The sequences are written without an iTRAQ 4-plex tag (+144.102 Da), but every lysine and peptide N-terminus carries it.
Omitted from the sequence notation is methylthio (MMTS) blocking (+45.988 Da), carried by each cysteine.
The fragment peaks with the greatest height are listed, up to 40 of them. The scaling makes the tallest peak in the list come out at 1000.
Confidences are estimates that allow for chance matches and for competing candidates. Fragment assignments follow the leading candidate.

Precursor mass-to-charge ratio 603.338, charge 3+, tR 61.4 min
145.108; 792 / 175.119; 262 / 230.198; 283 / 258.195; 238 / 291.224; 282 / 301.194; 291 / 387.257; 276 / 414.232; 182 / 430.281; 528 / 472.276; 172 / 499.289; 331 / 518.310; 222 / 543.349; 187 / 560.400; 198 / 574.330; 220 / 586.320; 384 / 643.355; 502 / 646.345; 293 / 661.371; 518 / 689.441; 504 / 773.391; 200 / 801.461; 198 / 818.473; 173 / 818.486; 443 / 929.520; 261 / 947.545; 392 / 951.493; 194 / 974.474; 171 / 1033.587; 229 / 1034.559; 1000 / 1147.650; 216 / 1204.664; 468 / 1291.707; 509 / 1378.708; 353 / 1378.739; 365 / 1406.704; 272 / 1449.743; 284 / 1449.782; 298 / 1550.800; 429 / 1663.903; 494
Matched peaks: 175.119: y_1 | 230.198: a_1 | 258.195: b_1 | 430.281: b_3 | 560.400: y_3 | 574.330: y_8(2+) | 586.320: b_5-H2O | 643.355: b_6-H2O | 646.345: y_10(2+) | 661.371: b_6 | 689.441: y_4 | 801.461: y_5-NH3 | 818.486: y_5 | 929.520: y_6-H2O | 947.545: y_6 | 1034.559: y_7 | 1147.650: y_8 | 1204.664: y_9 | 1291.707: y_10 | 1378.739: y_11 | 1449.782: y_12 | 1550.800: y_13
Peptide call: ITASSGLSEEEIKR
Probability correct: 0.99
Modifications: only the fixed ones
Monoisotopic mass: 1806.9931 Da
Explained intensity: 63%
Bonds covered: 12 of 13
Protein match: Chaperone protein DnaK (dnaK, B5ENA3)

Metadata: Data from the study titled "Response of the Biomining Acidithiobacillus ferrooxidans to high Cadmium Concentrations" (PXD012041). Organism of origin: Acidithiobacillus ferrooxidans ATCC 53993. Experimental condition: strain: ATCC 53993; material: cells; itraq mix: control (114), adapted to 100 mM CdSO4 (115), 60 min shock in 75 mM CdSO4 (116). Proteins were cut into peptides with trypsin. The instrument used was TripleTOF 5600.